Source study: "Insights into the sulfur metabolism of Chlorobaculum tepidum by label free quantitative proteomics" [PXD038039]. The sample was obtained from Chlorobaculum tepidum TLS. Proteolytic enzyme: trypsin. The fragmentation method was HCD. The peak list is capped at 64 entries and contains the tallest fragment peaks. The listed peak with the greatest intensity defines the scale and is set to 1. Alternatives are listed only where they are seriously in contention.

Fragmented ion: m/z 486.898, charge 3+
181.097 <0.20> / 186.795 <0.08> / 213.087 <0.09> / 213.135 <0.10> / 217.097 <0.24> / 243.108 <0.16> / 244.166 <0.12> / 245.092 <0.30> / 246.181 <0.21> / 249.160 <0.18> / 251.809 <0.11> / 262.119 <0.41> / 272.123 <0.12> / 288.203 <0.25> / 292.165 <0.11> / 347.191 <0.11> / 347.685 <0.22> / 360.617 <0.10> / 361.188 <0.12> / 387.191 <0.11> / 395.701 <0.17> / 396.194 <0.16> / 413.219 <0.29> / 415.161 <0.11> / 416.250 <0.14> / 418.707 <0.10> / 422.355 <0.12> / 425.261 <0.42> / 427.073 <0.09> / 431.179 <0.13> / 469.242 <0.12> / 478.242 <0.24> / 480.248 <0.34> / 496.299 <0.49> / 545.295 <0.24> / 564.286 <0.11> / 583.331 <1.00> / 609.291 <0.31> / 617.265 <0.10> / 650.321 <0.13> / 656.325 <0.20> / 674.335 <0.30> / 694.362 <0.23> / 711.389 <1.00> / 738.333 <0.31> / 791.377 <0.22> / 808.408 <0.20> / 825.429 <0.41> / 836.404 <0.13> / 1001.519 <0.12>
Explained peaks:
mz,ion
246.181,y2
480.248,y4
609.291,y5
738.333,y6
292.165,b2
416.250,y4-64
545.295,y5-64
674.335,y6-64
Proposed peptide: YKVGDSAEESM(+15.99)VK
Probability correct: 0.90
Close rivals: -
Mods: oxidation on M11; Elemental formula: C61H99N15O24S; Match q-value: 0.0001; Source protein: AcrB/AcrD/AcrF family protein (CT2047, Q8KAV4); Location: 100-112; Neutral mass: 1457.672 Da